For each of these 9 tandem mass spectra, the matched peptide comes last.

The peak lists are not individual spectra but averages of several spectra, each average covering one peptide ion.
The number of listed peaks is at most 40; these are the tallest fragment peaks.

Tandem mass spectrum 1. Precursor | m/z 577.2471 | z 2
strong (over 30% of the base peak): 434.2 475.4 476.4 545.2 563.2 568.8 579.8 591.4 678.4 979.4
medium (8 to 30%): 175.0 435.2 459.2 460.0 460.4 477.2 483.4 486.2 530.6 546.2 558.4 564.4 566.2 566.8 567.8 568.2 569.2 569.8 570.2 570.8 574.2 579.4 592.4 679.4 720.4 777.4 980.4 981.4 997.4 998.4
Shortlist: {"RFGDDEGSDR": 0.99}
Explained intensity: 56%
Cleavages seen: 6 of 9
Residues the ladder does not order: F2-D4, S8-D9
What each peak is: 591.4 b5; 563.2 y5; 476.4 b4; 678.4 y6; 979.4 b9; 434.2 y4; 568.2 p-H2O++; 720.4 b6; 980.4 b9 M+1; 175.0 y1; 592.4 b5 M+1; 459.2 b4-NH3; 477.2 b4 M+1; 679.4 y6 M+1; 574.2 b5-NH3; 997.4 y9; 435.2 y4 M+1; 777.4 b7; 998.4 y9 M+1

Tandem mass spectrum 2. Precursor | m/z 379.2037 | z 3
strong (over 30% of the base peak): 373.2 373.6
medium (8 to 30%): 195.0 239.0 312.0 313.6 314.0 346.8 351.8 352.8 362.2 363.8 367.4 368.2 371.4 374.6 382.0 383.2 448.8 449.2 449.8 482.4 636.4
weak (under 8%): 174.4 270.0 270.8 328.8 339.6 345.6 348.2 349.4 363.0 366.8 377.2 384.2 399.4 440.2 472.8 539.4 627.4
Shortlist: {"THTAVSGVAHR": 0.99}
Explained intensity: 40%
Cleavages seen: 5 of 10
Residues the ladder does not order: T1-H2, T3-V5, A9-R11
What each peak is: 373.2 p-H2O+++; 383.2 y3; 449.2 y9++; 368.2 b8-H2O++; 239.0 b2; 482.4 y4; 314.0 y6++; 312.0 y2 or a3; 377.2 b8++; 384.2 y3 M+1; 539.4 y5

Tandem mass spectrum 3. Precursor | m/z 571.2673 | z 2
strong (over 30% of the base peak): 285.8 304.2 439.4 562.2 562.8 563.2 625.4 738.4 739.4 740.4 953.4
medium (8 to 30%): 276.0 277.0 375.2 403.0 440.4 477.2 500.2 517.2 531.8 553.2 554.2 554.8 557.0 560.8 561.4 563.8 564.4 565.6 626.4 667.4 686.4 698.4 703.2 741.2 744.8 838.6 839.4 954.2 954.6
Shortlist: {"STDVNWYTR": 0.99}
Explained intensity: 43%
Cleavages seen: 5 of 8
Residues the ladder does not order: S1-T2, Y7-R9
What each peak is: 739.4 y5; 562.2 p-H2O++; 439.4 y3; 953.4 y7; 625.4 y4; 304.2 b3; 276.0 y2 or a3; 517.2 b5; 838.6 y6; 626.4 y4 M+1; 686.4 b6-NH3; 477.2 y7++; 703.2 b6; 500.2 b5-NH3; 440.4 y3 M+1

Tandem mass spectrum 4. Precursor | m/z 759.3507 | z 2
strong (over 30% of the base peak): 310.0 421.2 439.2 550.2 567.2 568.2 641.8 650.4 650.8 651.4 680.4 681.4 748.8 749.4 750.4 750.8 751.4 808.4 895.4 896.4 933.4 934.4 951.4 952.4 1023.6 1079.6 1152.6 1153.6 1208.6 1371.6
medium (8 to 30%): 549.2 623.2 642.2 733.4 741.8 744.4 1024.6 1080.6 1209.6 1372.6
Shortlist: {"SMFEQSQIQEYK": 0.99}
Explained intensity: 68%
Cleavages seen: 10 of 11
Residues the ladder does not order: S1-M2
What each peak is: 895.4 y7; 567.2 y4; 650.4 y10++; 680.4 y5; 750.4 p-H2O++; 951.4 b8; 896.4 y7 M+1; 439.2 y3; 1023.6 y8; 808.4 y6; 1371.6 b11; 1079.6 b9; 1208.6 b10; 1152.6 y9; 934.4 b8-NH3; 933.4 b8-H2O; 568.2 y4 M+1; 1153.6 y9 M+1; 952.4 b8 M+1; 681.4 y5 M+1; 1024.6 y8 M+1; 1372.6 b11 M+1; 549.2 y4-H2O; 623.2 b5; 1080.6 b9 M+1; 1209.6 b10 M+1

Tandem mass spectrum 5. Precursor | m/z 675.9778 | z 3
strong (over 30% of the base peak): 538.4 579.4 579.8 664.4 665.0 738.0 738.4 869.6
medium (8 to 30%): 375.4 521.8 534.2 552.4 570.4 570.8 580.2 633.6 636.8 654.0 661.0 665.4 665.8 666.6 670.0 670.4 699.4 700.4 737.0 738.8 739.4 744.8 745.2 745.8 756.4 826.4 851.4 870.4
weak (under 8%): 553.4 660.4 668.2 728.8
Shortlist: {"SSYDVFGLDFNDGAYSLR": 0.90}
Explained intensity: 50%
Cleavages seen: 7 of 17
Residues the ladder does not order: S1-V5, F10-A14, S16-R18
What each peak is: 579.4 y10++; 664.4 y12++; 869.6 b8; 738.0 y13++; 538.4 y4; 670.4 p-H2O+++; 870.4 b8 M+1; 552.4 b5; 375.4 y3; 826.4 b15++; 699.4 b6; 521.8 y9++; 745.2 b14++; 756.4 b7; 553.4 b5 M+1

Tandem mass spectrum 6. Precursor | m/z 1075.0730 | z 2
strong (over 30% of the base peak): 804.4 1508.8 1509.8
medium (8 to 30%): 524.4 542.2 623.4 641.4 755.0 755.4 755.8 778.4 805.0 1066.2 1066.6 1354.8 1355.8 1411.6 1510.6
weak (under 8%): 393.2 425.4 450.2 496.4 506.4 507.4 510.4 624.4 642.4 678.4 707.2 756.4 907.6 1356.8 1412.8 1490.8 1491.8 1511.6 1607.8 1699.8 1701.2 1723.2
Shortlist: {"VTILDVPGPPGPVEASGISSEK": 0.90}
Explained intensity: 71%
Cleavages seen: 7 of 21
Residues the ladder does not order: V1-D5, P9-V13, A15-I18, S19-K22
What each peak is: 1508.8 y16; 1509.8 y16 M+1; 804.4 y17++; 755.0 y16++; 524.4 b5-H2O; 641.4 b6; 623.4 b6-H2O; 542.2 b5; 1354.8 y14; 778.4 y8; 1066.2 p-H2O++; 1411.6 y15; 1355.8 y14 M+1; 1607.8 y17; 642.4 b6 M+1; 450.2 y4; 1491.8 y16-NH3; 1699.8 b18; 1490.8 y16-H2O; 907.6 y9

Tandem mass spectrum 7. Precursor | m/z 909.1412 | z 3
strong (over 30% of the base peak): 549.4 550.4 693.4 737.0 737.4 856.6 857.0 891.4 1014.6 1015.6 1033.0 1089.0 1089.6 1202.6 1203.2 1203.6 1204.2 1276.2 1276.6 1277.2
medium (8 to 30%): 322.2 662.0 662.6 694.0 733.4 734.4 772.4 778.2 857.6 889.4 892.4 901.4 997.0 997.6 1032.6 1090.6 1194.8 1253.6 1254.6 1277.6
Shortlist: {"SAVIQC(cam)INQPAASPEVQQAAIQVFR": 0.90}
Explained intensity: 45%
Cleavages seen: 8 of 24
Residues the ladder does not order: S1-Q9, P10-A12, P14-A19, Q22-V23
What each peak is: 1202.6 b23++; 549.4 y4; 856.6 y16++; 737.0 y13++; 1089.0 b21++; 1276.6 b24++; 1014.6 b9; 693.4 y12++; 1033.0 b20++; 550.4 y4 M+1; 322.2 y2; 1253.6 b12; 772.4 b7 or y14++; 733.4 y6; 662.0 b13-H2O++; 997.0 b19++; 1254.6 b12 M+1; 662.6 y5

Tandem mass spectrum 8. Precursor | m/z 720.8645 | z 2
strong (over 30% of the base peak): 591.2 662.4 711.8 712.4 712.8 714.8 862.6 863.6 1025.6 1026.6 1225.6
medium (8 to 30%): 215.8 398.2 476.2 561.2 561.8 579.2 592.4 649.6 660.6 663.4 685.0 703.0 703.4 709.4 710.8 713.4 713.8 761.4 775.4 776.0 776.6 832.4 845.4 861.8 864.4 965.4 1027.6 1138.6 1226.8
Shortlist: {"SQSLYSLADSLEK": 0.99}
Explained intensity: 58%
Cleavages seen: 8 of 12
Residues the ladder does not order: S1-Q2, S10-K13
What each peak is: 711.8 p-H2O++; 862.6 y8; 1025.6 y9; 662.4 y6; 1225.6 y11; 591.2 y5; 1026.6 y9 M+1; 863.6 y8 M+1; 476.2 y4; 775.4 y7; 761.4 b7-H2O; 663.4 y6 M+1; 1138.6 y10; 398.2 b4-H2O; 561.2 b5-H2O; 845.4 y8-NH3; 832.4 b8-H2O; 965.4 b9; 579.2 b5

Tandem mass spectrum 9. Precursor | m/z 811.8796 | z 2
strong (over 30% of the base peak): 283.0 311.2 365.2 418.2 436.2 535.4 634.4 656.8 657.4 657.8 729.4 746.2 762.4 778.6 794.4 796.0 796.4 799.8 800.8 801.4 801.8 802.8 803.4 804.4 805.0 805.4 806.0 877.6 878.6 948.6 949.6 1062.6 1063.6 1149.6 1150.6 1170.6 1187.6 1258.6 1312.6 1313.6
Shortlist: {"YFYSNADQVVASMK": 0.99}
Explained intensity: 59%
Cleavages seen: 10 of 13
Residues the ladder does not order: Y1-F2, S12-K14
What each peak is: 877.6 y8; 1149.6 y11; 948.6 y9; 436.2 y4; 1312.6 y12; 1062.6 y10; 535.4 y5; 656.8 y12++; 802.8 p-H2O++; 1150.6 y11 M+1; 878.6 y8 M+1; 365.2 y3; 949.6 y9 M+1; 1313.6 y12 M+1; 1063.6 y10 M+1; 1187.6 b10; 634.4 y6; 311.2 b2; 762.4 y7; 1258.6 b11

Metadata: The biological source of the sample is Danio rerio. Fragmentation: CID. Fragments were measured at unit resolution, so match them within 0.5 m/z.